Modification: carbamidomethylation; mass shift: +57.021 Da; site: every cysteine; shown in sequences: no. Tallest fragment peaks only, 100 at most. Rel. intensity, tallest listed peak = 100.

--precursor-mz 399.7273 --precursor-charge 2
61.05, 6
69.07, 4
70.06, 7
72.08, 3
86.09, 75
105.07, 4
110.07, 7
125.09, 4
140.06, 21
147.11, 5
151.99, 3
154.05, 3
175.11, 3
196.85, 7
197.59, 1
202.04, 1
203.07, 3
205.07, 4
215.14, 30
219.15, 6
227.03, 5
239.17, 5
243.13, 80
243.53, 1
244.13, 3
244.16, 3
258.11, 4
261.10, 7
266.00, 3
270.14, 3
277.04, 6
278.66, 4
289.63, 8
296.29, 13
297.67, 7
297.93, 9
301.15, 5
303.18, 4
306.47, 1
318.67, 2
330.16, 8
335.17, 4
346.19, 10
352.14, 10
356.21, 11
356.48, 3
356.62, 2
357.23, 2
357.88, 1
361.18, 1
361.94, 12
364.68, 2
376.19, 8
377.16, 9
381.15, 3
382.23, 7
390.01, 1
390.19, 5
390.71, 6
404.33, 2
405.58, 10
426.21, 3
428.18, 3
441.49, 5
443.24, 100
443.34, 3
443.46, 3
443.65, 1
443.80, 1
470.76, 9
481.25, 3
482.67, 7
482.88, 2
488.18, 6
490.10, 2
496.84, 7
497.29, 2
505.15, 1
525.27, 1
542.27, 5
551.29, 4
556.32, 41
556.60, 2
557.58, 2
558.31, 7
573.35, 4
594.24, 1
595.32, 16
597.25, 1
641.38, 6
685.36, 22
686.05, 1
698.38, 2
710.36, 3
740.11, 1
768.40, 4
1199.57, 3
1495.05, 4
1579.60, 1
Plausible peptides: {"IEIPNGR": "75%"}
Observed mass: 797.440 Da
What each peak is:
| m/z | ion |
|---|---|
| 346.19 | y3 |
| 443.24 | y4 |
| 556.32 | y5 |
| 278.66 | y5++ |
| 685.36 | y6 |
| 243.13 | b2 |
| 356.21 | b3 |
| 426.21 | y4-NH3 |
| 215.14 | a2 |
| 70.06 | imm(P) |
| 86.09 | imm(L/I) |

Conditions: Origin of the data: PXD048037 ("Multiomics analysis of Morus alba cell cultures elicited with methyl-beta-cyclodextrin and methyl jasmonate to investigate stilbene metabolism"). Organism(s): Morus alba. Lyophilized cells washed, phenol protein extraction, methanol/ammonium acetate precipitation, trypsin digestion, C18 cleanup; Agilent 1290 UHPLC with AdvanceBio Peptide mapping column, 3-40% ACN gradient, 6550 iFunnel Q-TOF, Auto MS/MS top 20, label-free. Peptides were generated by digestion with trypsin. Data were collected with CID fragmentation on 6550 iFunnel Q-TOF LC/MS.